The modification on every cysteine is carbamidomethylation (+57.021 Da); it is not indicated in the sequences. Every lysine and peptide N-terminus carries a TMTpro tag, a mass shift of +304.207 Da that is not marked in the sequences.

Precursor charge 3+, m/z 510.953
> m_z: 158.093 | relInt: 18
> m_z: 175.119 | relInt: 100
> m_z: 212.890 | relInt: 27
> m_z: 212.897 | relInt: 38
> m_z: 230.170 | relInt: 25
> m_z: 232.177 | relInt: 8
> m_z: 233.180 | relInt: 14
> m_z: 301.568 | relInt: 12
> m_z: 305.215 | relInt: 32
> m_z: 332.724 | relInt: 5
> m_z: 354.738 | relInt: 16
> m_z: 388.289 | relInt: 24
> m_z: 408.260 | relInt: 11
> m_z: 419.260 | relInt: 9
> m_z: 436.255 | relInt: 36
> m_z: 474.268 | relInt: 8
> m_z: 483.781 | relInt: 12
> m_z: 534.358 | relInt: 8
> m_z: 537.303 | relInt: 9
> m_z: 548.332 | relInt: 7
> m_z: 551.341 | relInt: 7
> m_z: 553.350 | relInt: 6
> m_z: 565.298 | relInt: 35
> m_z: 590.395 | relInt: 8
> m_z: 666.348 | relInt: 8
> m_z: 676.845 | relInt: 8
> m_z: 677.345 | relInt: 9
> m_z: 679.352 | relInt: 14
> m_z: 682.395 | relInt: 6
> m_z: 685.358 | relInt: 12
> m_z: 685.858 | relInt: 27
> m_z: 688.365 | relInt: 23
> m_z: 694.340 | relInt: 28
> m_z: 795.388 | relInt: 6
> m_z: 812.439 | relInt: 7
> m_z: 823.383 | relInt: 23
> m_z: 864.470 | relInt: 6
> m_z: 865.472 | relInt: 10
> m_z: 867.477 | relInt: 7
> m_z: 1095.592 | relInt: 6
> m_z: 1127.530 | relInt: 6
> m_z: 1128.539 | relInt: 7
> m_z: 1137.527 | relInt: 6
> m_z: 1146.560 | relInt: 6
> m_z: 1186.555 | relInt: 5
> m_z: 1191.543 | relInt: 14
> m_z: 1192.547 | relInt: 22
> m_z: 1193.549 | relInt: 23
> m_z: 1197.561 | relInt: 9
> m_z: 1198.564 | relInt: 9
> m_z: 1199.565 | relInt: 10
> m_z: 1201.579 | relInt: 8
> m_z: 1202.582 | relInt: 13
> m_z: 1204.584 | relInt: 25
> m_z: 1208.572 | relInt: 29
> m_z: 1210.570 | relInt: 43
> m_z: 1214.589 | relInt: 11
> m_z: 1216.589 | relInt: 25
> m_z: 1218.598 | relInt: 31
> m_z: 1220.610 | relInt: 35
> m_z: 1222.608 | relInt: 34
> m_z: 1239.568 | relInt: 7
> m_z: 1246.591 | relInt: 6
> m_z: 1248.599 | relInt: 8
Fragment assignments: 175.119 y1 +R; 354.738 y3 2+ +TK; 419.260 y4 2+ +E; 483.781 y5 2+ +E; 1095.592 y6 +E; 436.255 b1 +M; 565.298 b2 +E; 694.340 b3 +E; 823.383 b4 +E; 158.093 y1-NH3; 590.395 y2-NH3; 408.260 a1; 537.303 a2; 666.348 a3; 795.388 a4; 305.215 cleaved tag
Potential peptides:
- MEEETKR, probability 0.98
Mods: only the fixed ones
Formula: C52[13C]14H113N13[15N]4O21S
Monoisotopic mass: 1529.8369 Da
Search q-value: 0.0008
Protein's organism: Rattus norvegicus
Observed mass: 1529.837 Da

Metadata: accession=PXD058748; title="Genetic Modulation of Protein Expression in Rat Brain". The sample originates from Rattus norvegicus. Proteins were digested with trypsin. Acquisition details: instrument Orbitrap Fusion, fragmentation HCD.